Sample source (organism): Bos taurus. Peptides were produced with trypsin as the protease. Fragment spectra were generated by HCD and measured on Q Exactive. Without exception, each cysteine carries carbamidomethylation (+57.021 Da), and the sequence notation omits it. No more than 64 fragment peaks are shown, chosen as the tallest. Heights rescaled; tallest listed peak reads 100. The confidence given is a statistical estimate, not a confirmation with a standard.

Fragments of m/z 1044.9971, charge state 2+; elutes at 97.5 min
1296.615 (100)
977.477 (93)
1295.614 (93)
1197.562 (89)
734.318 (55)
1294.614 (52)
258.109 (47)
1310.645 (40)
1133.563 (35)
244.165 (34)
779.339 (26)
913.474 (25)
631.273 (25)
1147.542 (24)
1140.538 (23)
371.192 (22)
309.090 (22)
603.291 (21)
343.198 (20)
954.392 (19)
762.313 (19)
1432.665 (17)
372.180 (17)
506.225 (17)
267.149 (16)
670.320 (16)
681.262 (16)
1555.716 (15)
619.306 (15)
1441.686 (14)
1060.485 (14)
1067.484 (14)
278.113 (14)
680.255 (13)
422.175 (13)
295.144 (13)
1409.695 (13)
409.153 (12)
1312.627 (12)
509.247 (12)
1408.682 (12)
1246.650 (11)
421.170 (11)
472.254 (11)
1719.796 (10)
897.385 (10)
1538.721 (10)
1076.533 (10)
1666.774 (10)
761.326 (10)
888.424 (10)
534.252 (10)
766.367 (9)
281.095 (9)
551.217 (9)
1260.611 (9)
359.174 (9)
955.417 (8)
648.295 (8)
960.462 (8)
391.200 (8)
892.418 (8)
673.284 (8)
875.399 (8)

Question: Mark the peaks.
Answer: 244.165 (y2), 258.109 (b3), 343.198 (a4), 359.174 (internal NMI), 371.192 (b4), 391.200 (internal IYN), 409.153 (internal YNM), 472.254 (internal PNFI), 506.225 (y4), 534.252 (b5), 619.306 (y5), 631.273 (b6-NH3), 648.295 (b6), 734.318 (internal PNFIM(ox)D), 761.326 (b7-H2O), 762.313 (b7-NH3), 779.339 (b7), 875.399 (b8-NH3), 892.418 (b8), 913.474 (y8-CH4SO), 977.477 (y8), 1076.533 (y9-CH4SO), 1133.563 (y10-CH4SO), 1140.538 (y9), 1197.562 (y10), 1246.650 (y11-CH4SO), 1310.645 (y11), 1441.686 (y12), 1555.716 (y13)

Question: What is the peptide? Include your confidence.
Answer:
1. ADAIYNMIGYPNFIM(ox)DPK | 98%

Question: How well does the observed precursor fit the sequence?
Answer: Referenced to the computed m/z of 1044.9921, the error is +4.8 ppm.

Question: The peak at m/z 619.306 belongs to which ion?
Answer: m/z 619.306 is due to y5, that is, the last 5 residues (IMDPK), charge 1+.